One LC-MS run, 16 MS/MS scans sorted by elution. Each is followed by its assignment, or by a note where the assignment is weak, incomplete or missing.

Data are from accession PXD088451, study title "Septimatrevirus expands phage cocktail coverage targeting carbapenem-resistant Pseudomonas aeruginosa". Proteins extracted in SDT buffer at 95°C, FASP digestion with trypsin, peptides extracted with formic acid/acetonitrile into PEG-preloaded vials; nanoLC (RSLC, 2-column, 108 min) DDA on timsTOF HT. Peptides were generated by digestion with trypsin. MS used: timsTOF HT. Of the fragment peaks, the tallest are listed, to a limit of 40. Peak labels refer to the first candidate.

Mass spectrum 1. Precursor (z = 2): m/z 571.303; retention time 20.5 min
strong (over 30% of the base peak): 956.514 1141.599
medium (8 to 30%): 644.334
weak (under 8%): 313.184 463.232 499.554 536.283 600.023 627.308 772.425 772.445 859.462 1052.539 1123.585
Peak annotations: 313.184 (internal PSK) | 627.308 (y6-NH3) | 644.334 (y6) | 772.425 (y7) | 859.462 (y8) | 956.514 (y9) | 1052.539 (y10-H2O) | 1141.599 (p)
Shortlist:
#1 ANPSKPASVDR [fairly confident]

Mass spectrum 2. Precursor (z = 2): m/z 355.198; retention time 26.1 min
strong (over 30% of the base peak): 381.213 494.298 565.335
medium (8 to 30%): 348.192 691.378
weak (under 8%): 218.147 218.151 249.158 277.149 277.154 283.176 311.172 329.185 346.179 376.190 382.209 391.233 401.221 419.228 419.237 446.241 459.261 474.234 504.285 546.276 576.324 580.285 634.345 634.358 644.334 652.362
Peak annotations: 218.151 (y2) | 249.158 (internal LY-CO) | 277.154 (internal LY) | 283.176 (y5++) | 311.172 (b4-H2O) | 329.185 (b4) | 348.192 (internal ALY) | 381.213 (y3) | 419.228 (internal ALYA) | 474.234 (b5-H2O) | 494.298 (y4) | 565.335 (y5) | 634.358 (y6-H2O) | 652.362 (y6)
Shortlist:
#1 GSALYAK [confident]

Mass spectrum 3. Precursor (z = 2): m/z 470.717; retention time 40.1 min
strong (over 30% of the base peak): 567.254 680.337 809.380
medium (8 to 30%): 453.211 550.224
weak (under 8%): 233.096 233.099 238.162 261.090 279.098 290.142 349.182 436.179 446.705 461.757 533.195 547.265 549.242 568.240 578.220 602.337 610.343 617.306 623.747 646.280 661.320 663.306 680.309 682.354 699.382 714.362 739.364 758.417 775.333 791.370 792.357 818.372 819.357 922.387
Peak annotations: 233.096 (a2) | 261.090 (b2) | 279.098 (internal YD) | 290.142 (y2) | 436.179 (y3-NH3) | 453.211 (y3) | 549.242 (y4-H2O) | 550.224 (y4-NH3) | 567.254 (y4) | 663.306 (y5-NH3) | 680.337 (y5) | 791.370 (y6-H2O) | 792.357 (y6-NH3) | 809.380 (y6)
Shortlist:
#1 MELNYDR [confident]

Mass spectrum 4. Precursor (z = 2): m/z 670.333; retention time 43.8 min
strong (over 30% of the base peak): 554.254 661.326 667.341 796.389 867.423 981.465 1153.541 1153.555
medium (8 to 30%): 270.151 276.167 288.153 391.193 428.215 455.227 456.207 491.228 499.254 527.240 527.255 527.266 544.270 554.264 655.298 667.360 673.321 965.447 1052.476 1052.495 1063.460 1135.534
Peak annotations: 276.167 (y2) | 288.153 (b3) | 391.193 (y3) | 428.215 (internal NAEL) | 455.227 (b5-H2O) | 456.207 (b5-NH3) | 491.228 (y8++) | 527.240 (b6-NH3) | 544.270 (b6) | 554.254 (y4) | 655.298 (b7-H2O) | 661.326 (p-H2O++) | 667.341 (y5) | 673.321 (b7) | 796.389 (y6) | 867.423 (y7) | 981.465 (y8) | 1052.495 (y9) | 1135.534 (y10-H2O) | 1153.555 (y10)
Shortlist:
#1 SVTANAELYDTR [confident]

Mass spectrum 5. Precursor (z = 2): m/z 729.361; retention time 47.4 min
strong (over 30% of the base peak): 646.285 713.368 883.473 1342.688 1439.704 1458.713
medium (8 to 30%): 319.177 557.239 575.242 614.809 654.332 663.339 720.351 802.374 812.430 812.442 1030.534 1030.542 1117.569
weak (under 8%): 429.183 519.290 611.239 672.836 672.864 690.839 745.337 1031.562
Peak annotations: 319.177 (y3) | 519.290 (y5) | 557.239 (b5-H2O) | 575.242 (b5) | 614.809 (y12-NH3++) | 646.285 (b6) | 663.339 (y13-NH3++) | 713.368 (y7) | 720.351 (p-H2O++) | 745.337 (b7) | 802.374 (b8) | 812.442 (y8) | 883.473 (y9) | 1030.542 (y10) | 1117.569 (y11) | 1342.688 (y13)
Shortlist:
#1 DPQSFAVGHISGSR [confident]

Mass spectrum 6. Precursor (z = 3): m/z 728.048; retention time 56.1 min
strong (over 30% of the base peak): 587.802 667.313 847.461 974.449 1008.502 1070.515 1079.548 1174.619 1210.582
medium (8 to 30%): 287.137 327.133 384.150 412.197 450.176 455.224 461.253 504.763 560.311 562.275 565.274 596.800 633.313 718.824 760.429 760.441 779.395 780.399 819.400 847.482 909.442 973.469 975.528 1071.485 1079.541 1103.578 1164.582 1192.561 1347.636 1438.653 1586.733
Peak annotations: 455.224 (b10++) | 461.253 (y4) | 504.763 (b11++) | 560.311 (y5) | 587.802 (y11++) | 667.313 (b8) | 760.429 (y7) | 780.399 (b9) | 847.461 (y8) | 909.442 (b10) | 975.528 (y9) | 1008.502 (b11) | 1079.548 (b12) | 1103.578 (y10) | 1174.619 (y11)
Shortlist:
#1 HAAGSATALEVAQQSSLVASQR [fairly confident]

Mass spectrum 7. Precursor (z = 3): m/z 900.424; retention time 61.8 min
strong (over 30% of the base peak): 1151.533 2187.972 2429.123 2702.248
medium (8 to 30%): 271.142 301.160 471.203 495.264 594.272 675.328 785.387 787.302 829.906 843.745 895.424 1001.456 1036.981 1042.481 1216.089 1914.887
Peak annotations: 271.142 (b3) | 495.264 (b6-NH3) | 675.328 (y12++) | 785.387 (b9) | 1001.456 (y18++) | 1036.981 (y19++) | 1042.481 (y9) | 1914.887 (y17) | 2187.972 (y20) | 2429.123 (y23)
Shortlist:
#1 NGVGALDASSLSYDHAVPEDPNSVER [fairly confident]

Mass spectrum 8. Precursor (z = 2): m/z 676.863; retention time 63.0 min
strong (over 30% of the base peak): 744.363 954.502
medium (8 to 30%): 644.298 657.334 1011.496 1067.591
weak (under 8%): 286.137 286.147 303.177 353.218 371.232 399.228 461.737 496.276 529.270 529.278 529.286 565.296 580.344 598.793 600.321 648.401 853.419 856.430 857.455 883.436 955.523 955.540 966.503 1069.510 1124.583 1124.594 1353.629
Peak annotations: 286.137 (b3) | 286.147 (y2-NH3) | 303.177 (y2) | 371.232 (a4) | 399.228 (b4) | 496.276 (b5) | 529.270 (y4) | 600.321 (y5) | 657.334 (y6) | 744.363 (y7) | 857.455 (y8) | 954.502 (y9) | 1067.591 (y10)
Shortlist:
#1 GLDLPISGAPEQR [confident]

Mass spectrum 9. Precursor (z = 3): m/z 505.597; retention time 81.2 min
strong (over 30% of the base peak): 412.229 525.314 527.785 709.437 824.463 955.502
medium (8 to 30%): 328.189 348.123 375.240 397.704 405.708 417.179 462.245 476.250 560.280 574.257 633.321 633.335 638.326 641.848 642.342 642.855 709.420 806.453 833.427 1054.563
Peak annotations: 328.189 (internal DLV) | 348.123 (b3) | 412.229 (y4) | 417.179 (internal VMDA) | 525.314 (y5) | 527.785 (y10++) | 560.280 (b5) | 633.335 (y12-NH3++) | 641.848 (y12++) | 709.437 (y7) | 806.453 (y8-H2O) | 824.463 (y8) | 955.502 (y9) | 1054.563 (y10)
Shortlist:
#1 TMDLVMDAILAGHK [confident]

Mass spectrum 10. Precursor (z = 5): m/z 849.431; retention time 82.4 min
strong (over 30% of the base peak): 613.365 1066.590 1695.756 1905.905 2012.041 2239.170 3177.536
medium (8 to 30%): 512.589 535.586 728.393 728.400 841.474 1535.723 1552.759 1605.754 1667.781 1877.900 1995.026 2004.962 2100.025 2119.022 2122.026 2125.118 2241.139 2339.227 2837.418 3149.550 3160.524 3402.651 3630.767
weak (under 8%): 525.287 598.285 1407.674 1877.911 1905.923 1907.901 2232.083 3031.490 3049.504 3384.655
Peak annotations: 512.589 (b14+++) | 525.287 (y9-NH3++) | 598.285 (b16+++) | 613.365 (y5) | 728.393 (y6) | 841.474 (y7) | 1066.590 (y9) | 1407.674 (b13) | 1535.723 (b14) | 1695.756 (b15) | 1877.900 (a17) | 1905.905 (b17) | 1995.026 (y17-NH3) | 2004.962 (b18) | 2012.041 (y17) | 2119.022 (b19) | 2125.118 (y18) | 2232.083 (b20) | 2239.170 (y19) | 3031.490 (b27-NH3) | 3149.550 (a28) | 3160.524 (b28-NH3) | 3177.536 (b28) | 3384.655 (b30-H2O) | 3402.651 (b30) | 3630.767 (b32)
Shortlist:
#1 LASEHLKPGC[Carbamidomethyl]QGEQC[Carbamidomethyl]PLVNIDTLKFPDEPQLDPIVER [fairly confident]

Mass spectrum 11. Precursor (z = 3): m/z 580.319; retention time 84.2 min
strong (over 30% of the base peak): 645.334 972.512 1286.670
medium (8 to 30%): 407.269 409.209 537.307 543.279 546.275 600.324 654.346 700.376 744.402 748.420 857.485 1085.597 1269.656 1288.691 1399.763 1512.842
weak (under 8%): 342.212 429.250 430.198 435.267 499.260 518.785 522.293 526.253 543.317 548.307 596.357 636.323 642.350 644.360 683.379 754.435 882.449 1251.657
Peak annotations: 409.209 (y3) | 429.250 (y7++) | 522.293 (b5-H2O) | 600.324 (y10++) | 645.334 (y5) | 654.346 (b6) | 700.376 (y12++) | 744.402 (y6) | 748.420 (y13-NH3++) | 857.485 (y7) | 882.449 (b8) | 972.512 (y8) | 1085.597 (y9) | 1269.656 (y11-NH3) | 1286.670 (y11) | 1399.763 (y12) | 1512.842 (y13)
Shortlist:
#1 EPLISNIDLVVHFDK [confident]

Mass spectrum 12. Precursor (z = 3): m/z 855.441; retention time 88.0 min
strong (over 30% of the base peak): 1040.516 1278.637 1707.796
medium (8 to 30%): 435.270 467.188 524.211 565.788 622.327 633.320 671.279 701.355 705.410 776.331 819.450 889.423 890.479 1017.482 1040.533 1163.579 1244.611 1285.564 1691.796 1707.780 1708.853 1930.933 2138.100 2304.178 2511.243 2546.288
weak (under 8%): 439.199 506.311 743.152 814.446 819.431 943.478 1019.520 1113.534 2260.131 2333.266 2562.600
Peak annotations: 435.270 (y3) | 506.311 (y4) | 705.410 (y6) | 776.331 (b8) | 819.450 (y7) | 889.423 (b9) | 890.479 (y8) | 1017.482 (b10) | 1019.520 (y9) | 1113.534 (b11-NH3) | 1163.579 (y11) | 1930.933 (b20) | 2304.178 (y23-H2O)
Shortlist:
#1 NQSGGNFALQILGTGSEANAQAFIR [fairly confident]

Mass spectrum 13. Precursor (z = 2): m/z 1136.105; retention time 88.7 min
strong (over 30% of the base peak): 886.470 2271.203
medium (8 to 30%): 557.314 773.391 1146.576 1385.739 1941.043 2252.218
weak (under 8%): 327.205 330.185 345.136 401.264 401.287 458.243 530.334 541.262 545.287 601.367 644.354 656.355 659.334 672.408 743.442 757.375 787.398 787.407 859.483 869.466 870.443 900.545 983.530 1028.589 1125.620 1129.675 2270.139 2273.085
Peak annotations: 327.205 (internal VVQ) | 330.185 (b3) | 401.287 (y3) | 458.243 (internal MVVQ) | 530.334 (y4) | 557.314 (b5) | 601.367 (y5) | 644.354 (b6) | 672.408 (y6) | 743.442 (y7) | 773.391 (b7) | 886.470 (b8) | 983.530 (b9) | 1028.589 (y10) | 1125.620 (y11) | 1146.576 (b10) | 1385.739 (y13) | 2271.203 (p)
Shortlist:
#1 VMVVQSELPYPEGVAAAEILR [confident]

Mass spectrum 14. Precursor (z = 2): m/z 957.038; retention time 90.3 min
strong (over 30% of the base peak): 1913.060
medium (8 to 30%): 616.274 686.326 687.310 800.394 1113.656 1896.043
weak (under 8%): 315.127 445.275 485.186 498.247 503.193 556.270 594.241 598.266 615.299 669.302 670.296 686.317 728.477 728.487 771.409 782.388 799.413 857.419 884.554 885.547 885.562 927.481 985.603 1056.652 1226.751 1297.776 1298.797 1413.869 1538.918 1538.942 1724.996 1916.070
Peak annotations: 445.275 (y4) | 670.296 (b7-NH3) | 857.419 (b9) | 985.603 (y9) | 1056.652 (y10) | 1113.656 (y11) | 1226.751 (y12) | 1913.060 (p)
Shortlist:
#1 TIQADGTLGAKAVIELANK [fairly confident]
Likely also present: GMNAQLAIGATGVALVAAGVK [z=2] - 686.326 (b7) | 799.413 (b8) | 884.554 (y10) | 1297.776 (y15) | 1538.918 (y17)

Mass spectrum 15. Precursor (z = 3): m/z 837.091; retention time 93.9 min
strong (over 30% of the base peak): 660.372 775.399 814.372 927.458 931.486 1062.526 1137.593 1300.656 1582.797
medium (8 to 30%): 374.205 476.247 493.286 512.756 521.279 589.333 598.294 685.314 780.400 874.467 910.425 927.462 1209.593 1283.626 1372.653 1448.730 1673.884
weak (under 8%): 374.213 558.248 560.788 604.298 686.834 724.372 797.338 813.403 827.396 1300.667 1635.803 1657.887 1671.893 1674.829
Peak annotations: 476.247 (y4) | 521.279 (internal PLYF) | 558.248 (b5) | 589.333 (y5) | 660.372 (y6) | 686.834 (y12++) | 775.399 (y7) | 797.338 (b7-NH3) | 814.372 (b7) | 874.467 (y8) | 910.425 (b8-NH3) | 927.458 (b8) | 931.486 (y9) | 1062.526 (y10) | 1137.593 (b10) | 1209.593 (y11) | 1283.626 (b11-NH3) | 1300.656 (b11) | 1372.653 (y12) | 1582.797 (y14) | 1635.803 (b14)
Shortlist:
#1 TEVNNQQIPLYFMGVDALTAER [confident]

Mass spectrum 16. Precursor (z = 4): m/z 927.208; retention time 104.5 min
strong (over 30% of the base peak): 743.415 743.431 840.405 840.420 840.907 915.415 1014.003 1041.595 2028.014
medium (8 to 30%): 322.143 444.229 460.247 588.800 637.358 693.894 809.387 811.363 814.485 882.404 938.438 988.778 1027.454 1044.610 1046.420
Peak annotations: 322.143 (b3) | 460.247 (y4) | 743.431 (y7) | 811.363 (b7) | 814.485 (y8) | 1014.003 (y19++)
Shortlist:
#1 TYGFLNDPNLPAFQTPPSQGWSTADWAGIIGDIR [tentative]